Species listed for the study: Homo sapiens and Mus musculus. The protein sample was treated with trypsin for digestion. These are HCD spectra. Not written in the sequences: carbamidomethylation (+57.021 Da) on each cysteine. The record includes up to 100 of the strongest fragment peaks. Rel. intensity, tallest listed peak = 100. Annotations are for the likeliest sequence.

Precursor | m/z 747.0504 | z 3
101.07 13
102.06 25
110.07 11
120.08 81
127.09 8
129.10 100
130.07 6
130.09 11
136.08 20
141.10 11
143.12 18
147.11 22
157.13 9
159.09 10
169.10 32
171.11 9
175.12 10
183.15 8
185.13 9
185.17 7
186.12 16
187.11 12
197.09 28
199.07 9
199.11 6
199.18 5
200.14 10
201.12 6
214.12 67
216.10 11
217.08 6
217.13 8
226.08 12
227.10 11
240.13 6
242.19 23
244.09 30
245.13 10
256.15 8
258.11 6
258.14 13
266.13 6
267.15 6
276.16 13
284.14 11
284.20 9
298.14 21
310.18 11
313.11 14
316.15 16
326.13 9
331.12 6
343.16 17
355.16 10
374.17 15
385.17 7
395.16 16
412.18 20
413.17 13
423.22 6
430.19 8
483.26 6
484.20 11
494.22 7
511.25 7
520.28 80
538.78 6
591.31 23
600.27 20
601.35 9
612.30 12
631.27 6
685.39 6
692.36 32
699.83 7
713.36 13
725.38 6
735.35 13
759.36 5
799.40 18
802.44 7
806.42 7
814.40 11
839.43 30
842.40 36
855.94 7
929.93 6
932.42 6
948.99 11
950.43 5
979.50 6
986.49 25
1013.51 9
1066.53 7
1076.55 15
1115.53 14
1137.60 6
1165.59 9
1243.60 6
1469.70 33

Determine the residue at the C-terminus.
Lysine (K)

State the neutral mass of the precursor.
2238.129 Da, calculated as (m/z − 1.00728) × 3.

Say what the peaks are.
ion	m/z
y1	147.11
y2	276.16
y3	423.22
y4	520.28
y5	591.31
y6	692.36
y7	839.43
y8	986.49
y9	1115.53
y10	1243.60
y12	1469.70
y12(2+)	735.35
y13(2+)	799.40
y14(2+)	855.94
y16(2+)	948.99
y17(2+)	1013.51
b2	214.12
b3	343.16
b4	430.19
y1-H2O	129.10
y1-NH3	130.09
y2-H2O	258.14
b2-NH3	197.09
b3-NH3	326.13
b4-H2O	412.18
b5-H2O	511.25
b9-NH3	979.50
a2	186.12
int(AP-CO)	141.10
int(AP)	169.10
int(SV)	187.11
int(ES-H2O)	199.07
int(PE-CO)	199.11
int(NE-CO)	216.10
int(ES)	217.08
int(PF-CO)	217.13
int(NE-H2O)	226.08
int(PE)	227.10
int(IK)	242.19
int(NE)	244.09
int(PF)	245.13
int(EQ)	258.11
int(ESV-H2O)	298.14
int(NES-H2O)	313.11
int(ESV)	316.15
int(NES)	331.12
int(PEQ)	355.16
int(PFE)	374.17
int(KPEQ)	483.26
int(PEQE)	484.20
int(PEQEF)	631.27
Imm-Q	101.07
Imm-E	102.06
Imm-F	120.08

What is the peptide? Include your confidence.
  VNESVIKPEQEFFTAPFEK: 99%

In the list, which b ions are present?
b2, b3 and b4.

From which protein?
Anoctamin-6 (Ano6, Q6P9J9, Mus musculus), residues 171 to 189.